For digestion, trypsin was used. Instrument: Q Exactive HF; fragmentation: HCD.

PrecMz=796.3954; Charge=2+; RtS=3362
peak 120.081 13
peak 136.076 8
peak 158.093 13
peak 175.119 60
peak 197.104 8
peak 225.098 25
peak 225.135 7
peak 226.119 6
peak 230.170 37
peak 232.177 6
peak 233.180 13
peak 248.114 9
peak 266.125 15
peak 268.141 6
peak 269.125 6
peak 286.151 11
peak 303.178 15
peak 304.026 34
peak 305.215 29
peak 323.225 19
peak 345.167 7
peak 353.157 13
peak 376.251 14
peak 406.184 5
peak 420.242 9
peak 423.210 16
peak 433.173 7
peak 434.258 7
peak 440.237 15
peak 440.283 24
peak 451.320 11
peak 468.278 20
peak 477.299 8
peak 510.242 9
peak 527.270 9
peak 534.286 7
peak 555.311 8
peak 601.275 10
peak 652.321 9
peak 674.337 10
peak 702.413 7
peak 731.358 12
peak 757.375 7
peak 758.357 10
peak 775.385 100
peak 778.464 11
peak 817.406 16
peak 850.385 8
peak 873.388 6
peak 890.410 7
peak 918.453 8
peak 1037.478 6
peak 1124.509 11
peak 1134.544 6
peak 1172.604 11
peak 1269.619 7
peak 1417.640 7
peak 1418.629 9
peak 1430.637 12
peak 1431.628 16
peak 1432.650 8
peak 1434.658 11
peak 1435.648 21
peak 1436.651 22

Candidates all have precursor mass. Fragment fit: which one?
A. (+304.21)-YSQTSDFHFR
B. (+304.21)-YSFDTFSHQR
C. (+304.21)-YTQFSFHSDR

B ((+304.21)-YSFDTFSHQR).

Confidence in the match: 99%
Peak assignments: 120.081 [imm. F], 136.076 [imm. Y], 158.093 [y1-NH3], 175.119 [y1], 197.104 [int SH-CO], 225.098 [int SH], 266.125 [int HQ], 286.151 [y2-NH3], 303.178 [y2], 305.215 [whole tag], 353.157 [int SHQ], 423.210 [y3-NH3], 440.237 [y3], 440.283 [a1], 468.278 [b1], 510.242 [y4-NH3], 527.270 [y4], 555.311 [b2], 674.337 [y5], 757.375 [y6-H2O], 758.357 [y6-NH3], 775.385 [y6], 817.406 [b4], 873.388 [y7-NH3], 890.410 [y7], 918.453 [b5], 1037.478 [y8], 1124.509 [y9], 1134.544 [b7-H2O]